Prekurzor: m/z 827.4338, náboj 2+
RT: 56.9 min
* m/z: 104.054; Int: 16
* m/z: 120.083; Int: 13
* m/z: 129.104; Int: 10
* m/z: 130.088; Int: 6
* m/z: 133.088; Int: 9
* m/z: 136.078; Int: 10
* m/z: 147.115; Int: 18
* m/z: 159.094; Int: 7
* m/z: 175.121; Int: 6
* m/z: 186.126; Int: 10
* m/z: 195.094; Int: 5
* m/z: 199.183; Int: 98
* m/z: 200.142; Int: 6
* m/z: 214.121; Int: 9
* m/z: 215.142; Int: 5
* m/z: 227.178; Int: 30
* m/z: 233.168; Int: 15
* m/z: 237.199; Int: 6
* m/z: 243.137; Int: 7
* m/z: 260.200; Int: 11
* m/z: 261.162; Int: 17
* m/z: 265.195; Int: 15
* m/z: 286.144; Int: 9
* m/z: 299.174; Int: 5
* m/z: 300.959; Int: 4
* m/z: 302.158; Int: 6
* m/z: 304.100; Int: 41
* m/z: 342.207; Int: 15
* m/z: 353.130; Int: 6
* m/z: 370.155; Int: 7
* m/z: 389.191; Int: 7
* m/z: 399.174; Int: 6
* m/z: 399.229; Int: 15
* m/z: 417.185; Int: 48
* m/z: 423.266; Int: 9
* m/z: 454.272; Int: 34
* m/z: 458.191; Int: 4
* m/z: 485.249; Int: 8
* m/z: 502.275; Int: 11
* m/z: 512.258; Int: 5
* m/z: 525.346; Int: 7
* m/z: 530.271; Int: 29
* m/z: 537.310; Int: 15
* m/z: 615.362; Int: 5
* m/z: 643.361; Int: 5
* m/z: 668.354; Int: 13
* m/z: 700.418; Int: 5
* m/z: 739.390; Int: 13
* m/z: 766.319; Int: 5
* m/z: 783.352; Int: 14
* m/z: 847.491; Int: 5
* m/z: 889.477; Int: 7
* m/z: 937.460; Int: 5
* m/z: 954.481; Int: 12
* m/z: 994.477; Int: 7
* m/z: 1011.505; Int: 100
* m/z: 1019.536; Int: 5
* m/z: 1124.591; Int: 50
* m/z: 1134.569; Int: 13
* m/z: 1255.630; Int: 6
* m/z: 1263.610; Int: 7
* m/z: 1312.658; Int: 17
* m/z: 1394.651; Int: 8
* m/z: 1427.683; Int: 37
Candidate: LIDGMLGQSAMNYLK 99%
PTMs: none; Molecular formula: C72H120N18O22S2; Calculated mass: 1652.8266 Da; Precursor mass error: +16.0 ppm; Bond coverage: 12 of 14; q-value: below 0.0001; Order not fixed by the main ion series: Q8-S9
Peak annotations: 1011.505 y9 | 199.183 a2 | 1124.591 y10 | 417.185 internal IDGM | 304.100 internal DGM | 1427.683 y13 | 227.178 b2 | 530.271 b5 | 147.115 y1 | 1312.658 y12 | 104.054 immonium M | 537.310 y4 | 342.207 b3 | 399.229 b4 | 668.354 y5 | 739.390 y6 | 954.481 y8 | 260.200 y2 | 502.275 a5 | 136.078 immonium Y | 129.104 y1-H2O | 423.266 y3 | 286.144 internal IDG | 1394.651 b13 | 994.477 y9-NH3 | 1255.630 y11 | 130.088 y1-NH3 | 302.158 internal GML | 937.460 y8-NH3 | 299.174 internal LGQ | 512.258 b5-H2O | 643.361 b6 | 615.362 a6

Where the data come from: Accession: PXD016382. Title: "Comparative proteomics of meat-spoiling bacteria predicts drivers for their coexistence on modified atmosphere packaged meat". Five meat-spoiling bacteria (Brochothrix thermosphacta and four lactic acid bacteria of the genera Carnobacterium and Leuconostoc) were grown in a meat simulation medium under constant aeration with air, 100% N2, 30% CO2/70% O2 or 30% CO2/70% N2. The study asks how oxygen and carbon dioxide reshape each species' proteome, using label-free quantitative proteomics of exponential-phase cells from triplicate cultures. The sample: material: bacterial cells; medium: meat simulation medium; time: exponential growth phase. enzyme=trypsin. MS/MS on Q Exactive HF-X, fragmentation by HCD.